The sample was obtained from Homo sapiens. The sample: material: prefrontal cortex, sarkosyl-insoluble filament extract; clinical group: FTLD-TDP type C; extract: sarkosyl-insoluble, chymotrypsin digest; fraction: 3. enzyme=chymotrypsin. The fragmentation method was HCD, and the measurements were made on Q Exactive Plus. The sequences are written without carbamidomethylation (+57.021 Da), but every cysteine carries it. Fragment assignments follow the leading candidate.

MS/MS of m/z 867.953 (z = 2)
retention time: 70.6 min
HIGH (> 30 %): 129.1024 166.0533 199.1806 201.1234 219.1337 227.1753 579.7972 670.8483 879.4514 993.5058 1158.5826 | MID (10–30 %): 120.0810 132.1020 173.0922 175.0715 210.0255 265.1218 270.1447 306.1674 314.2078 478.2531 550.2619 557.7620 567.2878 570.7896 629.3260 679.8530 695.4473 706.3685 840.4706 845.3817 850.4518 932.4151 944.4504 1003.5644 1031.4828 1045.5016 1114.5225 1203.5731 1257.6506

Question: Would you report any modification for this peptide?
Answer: Nope.

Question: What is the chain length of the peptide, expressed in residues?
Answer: It has 17 residues.

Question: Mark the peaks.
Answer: 132.1020 -> y1 | 173.0922 -> internal-TA | 175.0715 -> internal-SS | 199.1806 -> a2 | 201.1234 -> y2-H2O | 219.1337 -> y2 | 227.1753 -> b2 | 306.1674 -> y3 | 314.2078 -> b3 | 478.2531 -> y5 | 570.7896 -> b11-H2O^2+ | 579.7972 -> b11^2+ | 629.3260 -> b12^2+ | 670.8483 -> b13-H2O^2+ | 679.8530 -> b13^2+ | 695.4473 -> b7 | 706.3685 -> y7 | 1158.5826 -> b11 | 1257.6506 -> b12

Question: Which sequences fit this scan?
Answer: LISPKGVSCSEVTASSL
Confidence in the match: 0.99

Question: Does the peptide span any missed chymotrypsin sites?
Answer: 1, on the C-terminal side of L1.

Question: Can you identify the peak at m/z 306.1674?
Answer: The identity of the m/z 306.1674 peak is y3: the last 3 residues (SSL), charge 1+.

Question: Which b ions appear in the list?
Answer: b2, b3, b7, b11, b12 and b13.

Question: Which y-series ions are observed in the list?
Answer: y1, y2, y3, y5 and y7.